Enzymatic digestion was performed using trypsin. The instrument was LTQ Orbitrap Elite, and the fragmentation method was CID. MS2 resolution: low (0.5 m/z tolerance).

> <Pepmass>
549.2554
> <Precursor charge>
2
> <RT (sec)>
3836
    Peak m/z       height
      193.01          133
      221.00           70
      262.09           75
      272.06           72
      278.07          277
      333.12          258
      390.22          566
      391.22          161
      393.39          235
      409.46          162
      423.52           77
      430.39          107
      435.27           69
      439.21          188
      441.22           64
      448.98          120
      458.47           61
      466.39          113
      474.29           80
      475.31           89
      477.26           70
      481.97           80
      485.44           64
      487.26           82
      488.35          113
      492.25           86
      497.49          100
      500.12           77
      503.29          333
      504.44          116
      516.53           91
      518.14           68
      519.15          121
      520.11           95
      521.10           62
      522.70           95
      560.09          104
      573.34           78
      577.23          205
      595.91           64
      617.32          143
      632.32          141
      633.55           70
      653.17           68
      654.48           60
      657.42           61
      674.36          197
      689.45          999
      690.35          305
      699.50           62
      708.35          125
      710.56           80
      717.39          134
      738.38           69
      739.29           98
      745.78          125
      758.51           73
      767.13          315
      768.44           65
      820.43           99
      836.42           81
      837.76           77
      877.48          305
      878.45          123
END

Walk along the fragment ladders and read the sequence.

Precursor neutral mass is 1096.496 Da (m/z 549.2554, charge state 2+).

y ions read from the C-terminal end; the starting point is water plus a proton (19.018):
y2 262.09: +243.07 = a gap that could be D + K/Q, or E + N, or G + W, or R + S
y3 333.12: +71.03 = A
y4 390.22: +57.10 = G
y5 503.29: +113.07 = L/I
y6 632.32: +129.03 = E
y7 689.45: +57.13 = G
y8 820.43: +130.98 = M
y9 877.48: +57.05 = G
Delta (MH+ - last y): 220.02 = a gap that could be G + Y

Start at 1.007 (a proton) and follow the b series from the N-terminus:
b2 221.00: +219.99 = a gap that could be G + Y
b3 278.07: +57.07 = G
b ion 708.35: +430.28 = residues left unassigned
b ion 836.42: +128.07 = a gap that could be K/Q, or A + G
(MH+ - H2O) less the final b ion: 243.07 = a gap that could be D + K/Q, or E + N, or G + W, or R + S

So far the sequence reads (219.99 Da)GMGELGA(243.07 Da), with masses in place of the unread parts. Mass does not tell L from I, so L stands for either.

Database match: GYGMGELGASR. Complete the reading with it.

219.99: GY, 220.085 by calculation
243.07: SR, 243.133 by calculation
Whole peptide: calculated 1096.497 Da, measured 1096.496.

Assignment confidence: firm
Fragment ions: y2 +SR at 262.09; y3 +A at 333.12; y4 +G at 390.22; y5 +L at 503.29; y6 +E at 632.32; y7 +G at 689.45; y8 +M at 820.43; y9 +G at 877.48; y9^2 at 439.21; b2 +GY at 221.00; b3 +G at 278.07; b7 at 708.35; b9 +GA at 836.42; b6-18 at 577.23; a2 at 193.01; y5 iso1 at 504.44; y7 iso1 at 690.35; y9 iso1 at 878.45